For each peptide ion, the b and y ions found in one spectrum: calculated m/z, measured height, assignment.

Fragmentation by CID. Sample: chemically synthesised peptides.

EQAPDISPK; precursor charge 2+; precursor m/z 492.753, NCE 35
(147.113 0.05) "y1" / (244.166 0.21) "y2" / (258.108 0.09) "b2" / (280.158 0.01) "y5^2" / (328.684 0.22) "y6^2" / (329.146 0.22) "b3" / (331.198 1.00) "y3" / (364.203 0.13) "y7^2"
(426.198 0.02) "b4" / (428.232 0.02) "y8^2" / (444.282 0.12) "y4" / (541.225 0.03) "b5" / (559.309 0.07) "y5" / (654.309 0.03) "b6" / (656.361 1.00) "y6" / (727.398 0.23) "y7"
(741.341 0.10) "b7" / (838.394 0.02) "b8" / (855.457 0.06) "y8"

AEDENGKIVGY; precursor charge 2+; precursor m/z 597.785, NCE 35
(182.081 0.12) "y1" / (201.087 0.05) "b2" / (239.103 0.52) "y2" / (316.114 0.04) "b3" / (338.171 0.18) "y3" / (375.711 0.01) "y7^2" / (429.204 0.01) "b8^2" / (440.232 0.01) "y8^2"
(445.157 0.06) "b4" / (451.255 0.05) "y4" / (478.738 0.05) "b9^2" / (497.746 0.08) "y9^2" / (507.249 0.13) "b10^2" / (559.199 0.06) "b5" / (562.267 0.01) "y10^2" / (579.350 0.07) "y5"
(616.221 0.02) "b6" / (636.372 0.15) "y6" / (744.316 0.08) "b7" / (750.414 0.15) "y7" / (857.400 0.38) "b8" / (879.457 0.05) "y8" / (956.468 1.00) "b9" / (994.484 0.19) "y9"
(1013.490 0.20) "b10" / (1123.527 0.01) "y10"

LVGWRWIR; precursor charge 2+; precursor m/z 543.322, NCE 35
(175.119 0.45) "y1" / (213.160 0.15) "b2" / (270.181 0.07) "b3" / (288.203 0.08) "y2" / (315.695 0.05) "y4^2" / (399.724 0.04) "b6^2" / (408.735 0.05) "y5^2" / (437.246 0.23) "y6^2"
(456.261 0.21) "b4" / (456.266 0.21) "b7^2" / (474.282 0.45) "y3" / (486.780 0.18) "y7^2" / (612.362 0.24) "b5" / (630.383 0.05) "y4" / (798.441 0.24) "b6" / (816.463 0.04) "y5"
(873.484 0.15) "y6" / (911.525 1.00) "b7" / (972.553 0.03) "y7"

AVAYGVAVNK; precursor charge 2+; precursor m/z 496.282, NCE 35
(147.113 0.01) "y1" / (171.113 0.25) "b2" / (242.150 0.21) "b3" / (261.156 0.12) "y2" / (265.668 0.01) "y5^2" / (294.179 0.01) "y6^2" / (360.224 0.14) "y3" / (375.711 0.01) "y7^2"
(405.213 0.20) "b4" / (411.229 0.26) "y8^2" / (431.261 0.20) "y4" / (460.764 0.03) "y9^2" / (462.235 0.08) "b5" / (530.330 0.11) "y5" / (561.303 0.22) "b6" / (587.351 0.62) "y6"
(632.340 0.10) "b7" / (731.409 0.13) "b8" / (750.414 0.42) "y7" / (821.452 1.00) "y8" / (845.452 0.04) "b9" / (920.520 0.01) "y9"

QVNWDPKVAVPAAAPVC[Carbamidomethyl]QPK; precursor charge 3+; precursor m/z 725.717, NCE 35
(228.134 0.01) "b2" / (244.166 0.04) "y2" / (266.631 0.01) "y4^2" / (316.165 0.01) "y5^2" / (342.177 0.01) "b3" / (364.692 0.12) "y6^2" / (372.224 0.02) "y3" / (400.210 0.02) "y7^2"
(435.729 0.01) "y8^2" / (471.247 0.01) "y9^2" / (484.253 0.01) "b8^2" / (519.772 1.00) "b9^2" / (519.774 1.00) "y10^2" / (528.257 0.04) "b4" / (532.255 0.08) "y4" / (569.306 0.28) "b10^2"
(569.308 0.28) "y11^2" / (617.833 0.04) "b11^2" / (631.323 0.05) "y5" / (643.283 0.14) "b5" / (653.351 0.07) "b12^2" / (654.361 0.02) "y13^2" / (688.870 0.21) "b13^2" / (718.408 0.01) "y14^2"
(728.376 0.02) "y6" / (740.336 0.02) "b6" / (766.935 0.11) "y15^2" / (772.915 0.01) "b15^2" / (799.413 0.19) "y7" / (822.449 0.01) "b16^2" / (824.448 0.03) "y16^2" / (868.431 0.01) "b7"
(870.450 0.13) "y8" / (941.487 0.07) "y9" / (966.493 0.05) "b18^2" / (967.500 0.02) "b8" / (974.509 0.15) "y18^2" / (1015.020 0.01) "b19^2" / (1038.537 0.36) "b9" / (1038.540 0.36) "y10"
(1137.605 0.36) "b10" / (1137.609 0.36) "y11" / (1208.646 0.02) "y12" / (1234.658 0.01) "b11" / (1305.695 0.02) "b12" / (1307.714 0.01) "y13" / (1376.732 0.01) "b13" / (1447.769 0.02) "b14"

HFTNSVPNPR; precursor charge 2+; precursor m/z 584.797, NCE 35
(175.119 0.01) "y1" / (272.172 0.04) "y2" / (285.135 0.60) "b2" / (294.132 0.01) "b5^2" / (335.188 0.01) "y6^2" / (343.666 0.01) "b6^2" / (386.182 0.05) "b3" / (386.215 0.05) "y3"
(392.193 0.01) "b7^2" / (392.209 0.01) "y7^2" / (442.733 0.01) "y8^2" / (449.214 0.02) "b8^2" / (483.267 0.40) "y4" / (497.741 0.01) "b9^2" / (500.225 0.03) "b4" / (516.267 0.03) "y9^2"
(582.336 0.01) "y5" / (587.257 0.01) "b5" / (669.368 0.13) "y6" / (686.326 0.12) "b6" / (783.378 0.21) "b7" / (783.411 0.21) "y7" / (884.458 1.00) "y8" / (897.421 0.04) "b8"
(994.474 0.02) "b9" / (1031.527 0.21) "y9"

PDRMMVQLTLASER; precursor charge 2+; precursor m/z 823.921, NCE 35
(304.162 0.01) "y2" / (369.188 0.03) "b3" / (391.194 0.02) "y3" / (395.227 0.01) "y7^2" / (429.702 0.01) "b7^2" / (459.256 0.01) "y8^2" / (462.231 0.03) "y4" / (486.244 0.01) "b8^2"
(500.229 0.01) "b4" / (536.768 0.01) "b9^2" / (574.311 0.01) "y10^2" / (575.315 0.04) "y5" / (593.310 0.01) "b10^2" / (628.828 0.01) "b11^2" / (631.269 0.02) "b5" / (672.344 0.02) "b12^2"
(676.362 0.05) "y6" / (717.881 1.00) "y12^2" / (730.337 0.04) "b6" / (775.395 0.02) "y13^2" / (789.446 0.08) "y7" / (858.396 0.03) "b7" / (917.505 0.09) "y8" / (971.480 0.03) "b8"
(1016.573 0.08) "y9" / (1072.528 0.02) "b9" / (1147.614 0.08) "y10" / (1185.612 0.03) "b10" / (1256.649 0.04) "b11" / (1278.654 0.11) "y11" / (1343.681 0.02) "b12" / (1472.724 0.08) "b13"
(1549.782 0.01) "y13"

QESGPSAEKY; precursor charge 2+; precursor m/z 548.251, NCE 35
(182.081 0.45) "y1" / (258.108 0.27) "b2" / (299.148 0.01) "y5^2" / (310.176 1.00) "y2" / (345.140 0.05) "b3" / (347.674 0.28) "y6^2" / (376.185 0.06) "y7^2" / (402.162 0.05) "b4"
(419.701 0.59) "y8^2" / (439.219 0.81) "y3" / (457.714 0.16) "b9^2" / (484.222 0.02) "y9^2" / (499.215 0.02) "b5" / (510.256 0.87) "y4" / (586.247 0.03) "b6" / (597.288 0.19) "y5"
(657.284 0.19) "b7" / (694.341 0.59) "y6" / (751.362 0.69) "y7" / (786.326 0.34) "b8" / (838.394 0.80) "y8" / (914.421 0.11) "b9" / (967.437 0.03) "y9"

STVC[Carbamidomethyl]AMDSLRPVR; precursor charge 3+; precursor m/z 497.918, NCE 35
(175.119 0.01) "y1" / (186.124 0.01) "y3^2" / (189.087 0.08) "b2" / (264.174 0.01) "y4^2" / (274.187 0.01) "y2" / (288.155 0.02) "b3" / (364.232 0.18) "y6^2" / (371.240 0.02) "y3"
(421.746 0.05) "y7^2" / (448.186 0.04) "b4" / (487.266 0.16) "y8^2" / (519.223 0.01) "b5" / (522.785 0.36) "y9^2" / (561.258 0.02) "b10^2" / (602.800 0.70) "y10^2" / (609.784 0.01) "b11^2"
(640.425 0.01) "y5" / (650.264 0.01) "b6" / (652.334 1.00) "y11^2" / (659.318 0.01) "b12^2" / (702.858 0.02) "y12^2" / (727.457 0.12) "y6" / (765.291 0.04) "b7" / (842.484 0.01) "y7"
(852.323 0.01) "b8"

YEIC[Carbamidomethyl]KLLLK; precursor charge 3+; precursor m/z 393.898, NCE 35
(147.113 0.10) "y1" / (187.144 0.01) "y3^2" / (243.686 0.03) "y4^2" / (260.197 0.07) "y2" / (293.113 0.29) "b2" / (307.734 0.04) "y5^2" / (373.281 0.17) "y3" / (387.749 0.45) "y6^2"
(404.207 0.01) "b6^2" / (406.197 0.01) "b3" / (444.291 1.00) "y7^2" / (460.749 0.36) "b7^2" / (486.365 0.06) "y4" / (508.812 0.33) "y8^2" / (517.291 0.05) "b8^2" / (566.228 0.03) "b4"
(614.460 0.04) "y5" / (694.323 0.02) "b5" / (774.491 0.01) "y6" / (807.407 0.01) "b6" / (920.491 0.01) "b7" / (1016.617 0.01) "y8"

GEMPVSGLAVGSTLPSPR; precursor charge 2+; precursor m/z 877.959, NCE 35
(272.172 0.02) "y2" / (318.112 0.04) "b3" / (359.204 0.05) "y3" / (415.165 0.03) "b4" / (456.257 0.82) "y4" / (457.259 0.13) "y9^2" / (514.233 0.07) "b5" / (549.319 0.01) "y11^2"
(569.341 0.32) "y5" / (601.265 0.08) "b6" / (621.346 0.01) "y13^2" / (658.286 0.06) "b7" / (670.388 0.17) "y6" / (719.407 1.00) "y15^2" / (757.420 0.28) "y7" / (771.371 0.25) "b8"
(784.927 0.29) "y16^2" / (814.442 1.00) "y8" / (842.408 0.28) "b9" / (849.448 0.08) "y17^2" / (913.510 0.40) "y9" / (941.476 0.54) "b10" / (984.547 0.45) "y10" / (998.498 0.18) "b11"
(1085.530 0.10) "b12" / (1097.631 0.11) "y11" / (1154.653 0.26) "y12" / (1186.577 0.14) "b13" / (1241.685 0.27) "y13" / (1299.661 0.55) "b14" / (1340.753 0.02) "y14" / (1396.714 0.01) "b15"
(1437.806 0.11) "y15" / (1483.746 0.07) "b16" / (1568.846 0.01) "y16" / (1580.799 0.02) "b17"